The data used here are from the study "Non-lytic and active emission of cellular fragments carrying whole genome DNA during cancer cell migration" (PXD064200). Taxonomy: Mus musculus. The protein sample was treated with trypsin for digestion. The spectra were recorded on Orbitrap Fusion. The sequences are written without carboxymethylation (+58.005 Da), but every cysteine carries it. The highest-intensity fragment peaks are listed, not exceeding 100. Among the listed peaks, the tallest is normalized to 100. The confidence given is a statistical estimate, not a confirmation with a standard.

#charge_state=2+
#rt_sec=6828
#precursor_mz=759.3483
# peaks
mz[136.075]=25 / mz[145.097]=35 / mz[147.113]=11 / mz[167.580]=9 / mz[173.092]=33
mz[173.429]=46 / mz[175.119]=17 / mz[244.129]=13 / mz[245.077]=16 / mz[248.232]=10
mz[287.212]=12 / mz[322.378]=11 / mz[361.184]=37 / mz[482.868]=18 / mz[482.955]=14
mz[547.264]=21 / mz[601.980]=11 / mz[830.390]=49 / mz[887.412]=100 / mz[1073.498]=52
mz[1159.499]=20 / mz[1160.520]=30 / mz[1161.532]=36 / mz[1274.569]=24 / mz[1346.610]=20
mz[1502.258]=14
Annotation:
145.10,a2
173.09,b2
175.12,y1
244.13,b3
361.18,y3
547.26,y4
830.39,y6
887.41,y7
1073.50,y8
1160.52,y9
1161.53,y9 iso1
1274.57,y10
Best hit: TAANSWGPWWGER
Posterior probability: 0.99
Mods: none | Molecular formula: C70H92N20O19 | Theoretical neutral mass: 1516.6848 Da | Precursor error: -1.8 ppm | Cleavages seen: 9 of 12 | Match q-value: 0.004 | Protein match: Tubulointerstitial nephritis antigen-like (Tinagl1, Q99JR5) | Residues: 421-433 | Neutral mass: 1516.682 Da | Specificity: one end was not made by the enzyme